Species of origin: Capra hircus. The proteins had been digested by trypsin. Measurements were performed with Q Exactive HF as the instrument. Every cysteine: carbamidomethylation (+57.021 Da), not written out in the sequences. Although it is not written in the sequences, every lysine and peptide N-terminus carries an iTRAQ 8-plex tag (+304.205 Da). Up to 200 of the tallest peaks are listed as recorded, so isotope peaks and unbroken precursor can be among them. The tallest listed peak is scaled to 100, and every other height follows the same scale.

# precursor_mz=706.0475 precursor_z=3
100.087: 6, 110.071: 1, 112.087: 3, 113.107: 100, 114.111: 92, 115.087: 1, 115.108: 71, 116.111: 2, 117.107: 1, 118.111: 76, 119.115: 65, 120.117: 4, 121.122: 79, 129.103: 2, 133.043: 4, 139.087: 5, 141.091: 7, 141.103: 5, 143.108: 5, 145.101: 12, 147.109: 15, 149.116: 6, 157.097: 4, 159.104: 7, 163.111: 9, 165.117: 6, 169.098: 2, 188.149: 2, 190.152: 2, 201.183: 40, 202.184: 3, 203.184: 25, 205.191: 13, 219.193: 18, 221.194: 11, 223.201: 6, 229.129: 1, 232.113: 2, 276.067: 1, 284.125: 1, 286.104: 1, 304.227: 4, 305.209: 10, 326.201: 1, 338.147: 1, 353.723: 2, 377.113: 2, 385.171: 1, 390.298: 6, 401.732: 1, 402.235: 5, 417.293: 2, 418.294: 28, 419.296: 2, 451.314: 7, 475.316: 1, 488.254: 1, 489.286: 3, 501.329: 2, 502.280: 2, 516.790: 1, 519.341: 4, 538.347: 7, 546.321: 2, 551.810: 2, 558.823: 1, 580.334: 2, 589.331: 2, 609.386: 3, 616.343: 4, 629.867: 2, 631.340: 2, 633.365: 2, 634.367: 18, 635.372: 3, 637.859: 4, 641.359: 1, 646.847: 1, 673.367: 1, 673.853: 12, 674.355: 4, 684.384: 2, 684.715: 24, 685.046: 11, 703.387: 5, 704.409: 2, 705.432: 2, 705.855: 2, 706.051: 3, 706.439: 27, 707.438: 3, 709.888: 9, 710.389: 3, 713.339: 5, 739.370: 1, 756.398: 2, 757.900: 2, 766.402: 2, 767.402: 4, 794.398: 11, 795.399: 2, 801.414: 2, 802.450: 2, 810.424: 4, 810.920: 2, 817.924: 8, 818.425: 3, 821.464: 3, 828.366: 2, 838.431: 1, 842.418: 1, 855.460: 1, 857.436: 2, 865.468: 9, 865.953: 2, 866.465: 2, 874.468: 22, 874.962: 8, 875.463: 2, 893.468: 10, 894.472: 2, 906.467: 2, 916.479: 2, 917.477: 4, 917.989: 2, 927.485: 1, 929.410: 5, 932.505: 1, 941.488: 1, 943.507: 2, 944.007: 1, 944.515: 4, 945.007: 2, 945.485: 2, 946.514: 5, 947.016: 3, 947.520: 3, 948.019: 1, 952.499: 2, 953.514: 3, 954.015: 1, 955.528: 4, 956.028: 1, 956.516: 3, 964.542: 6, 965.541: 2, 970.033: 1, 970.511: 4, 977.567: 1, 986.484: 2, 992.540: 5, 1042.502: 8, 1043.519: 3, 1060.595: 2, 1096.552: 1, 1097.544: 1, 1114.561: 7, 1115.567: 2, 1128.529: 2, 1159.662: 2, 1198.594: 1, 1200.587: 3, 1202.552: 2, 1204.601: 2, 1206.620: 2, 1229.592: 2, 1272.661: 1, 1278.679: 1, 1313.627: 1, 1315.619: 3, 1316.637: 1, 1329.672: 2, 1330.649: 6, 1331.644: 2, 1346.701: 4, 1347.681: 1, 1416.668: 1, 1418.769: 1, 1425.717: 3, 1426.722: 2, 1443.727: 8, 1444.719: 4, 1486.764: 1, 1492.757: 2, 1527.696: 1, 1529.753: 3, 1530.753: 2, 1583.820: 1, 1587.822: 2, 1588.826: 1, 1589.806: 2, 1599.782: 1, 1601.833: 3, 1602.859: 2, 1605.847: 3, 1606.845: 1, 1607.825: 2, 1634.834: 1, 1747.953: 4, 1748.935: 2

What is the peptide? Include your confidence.
LTDCVVM(+15.99)RDPASK
P(correct): 0.99

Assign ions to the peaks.
451.314 [y1 +K], 538.347 [y2 +S], 609.386 [y3 +A], 353.723 [y4(2+) +P], 821.464 [y5 +D], 977.567 [y6 +R], 489.286 [y6(2+)], 418.294 [b1 +L], 519.341 [b2 +T], 634.367 [b3 +D], 794.398 [b4 +C], 893.468 [b5 +V], 992.540 [b6 +V], 402.235 [y5-18(2+)], 1060.595 [y7-64], 1159.662 [y8-64], 1418.769 [y10-64], 1634.834 [y12-64], 501.329 [b2-18], 1346.701 [b9-64], 390.298 [a1], 766.402 [a4], 865.468 [a5], 964.542 [a6], 684.715 [parent-64(3+)], 706.051 [parent(3+)], 112.087 [Imm-R-17], 133.043 [Imm-C(cam)], 305.209 [intact tag], 113.107 [tag reporter], 114.111 [tag reporter], 115.108 [tag reporter], 116.111 [tag reporter], 117.107 [tag reporter], 118.111 [tag reporter], 119.115 [tag reporter], 120.117 [tag reporter], 121.122 [tag reporter], 419.296 [b1+i], 635.372 [b3+i], 685.046 [parent-64(3+)+i], 795.399 [b4+i], 866.465 [a5+i], 894.472 [b5+i], 965.541 [a6+i]

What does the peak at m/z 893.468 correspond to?
m/z 893.468 is due to b5, that is, the first 5 residues (LTDCV), charge 1+.

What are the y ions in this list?
y1, y2, y3, y4, y5 and y6.

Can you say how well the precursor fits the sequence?
By calculation the m/z is 706.0499, which means an error of -3.4 ppm.